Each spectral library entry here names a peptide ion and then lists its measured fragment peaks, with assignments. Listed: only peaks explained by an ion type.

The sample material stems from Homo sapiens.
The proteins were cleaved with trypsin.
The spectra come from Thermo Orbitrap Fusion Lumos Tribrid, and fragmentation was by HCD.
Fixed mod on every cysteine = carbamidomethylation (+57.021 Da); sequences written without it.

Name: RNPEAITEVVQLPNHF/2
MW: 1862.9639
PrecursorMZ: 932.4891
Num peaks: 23
110.071 83 imm. H
120.081 10 imm. F
254.125 11 b2-17
271.151 20 b2
285.137 10 y2-18
303.145 86 y2
349.162 24 internal PNH
417.189 13 y3
496.228 10 y4-18
497.218 50 y4-17
505.765 18 b9^2+
514.240 74 y4
568.285 14 b5
627.324 18 y5
894.435 16 b8-17
911.457 74 b8
1010.527 39 b9
1081.598 20 a10
1109.592 25 b10
1209.651 31 a11
1237.653 73 b11
1322.740 100 a12
1350.735 38 b12
Certainty: 0.99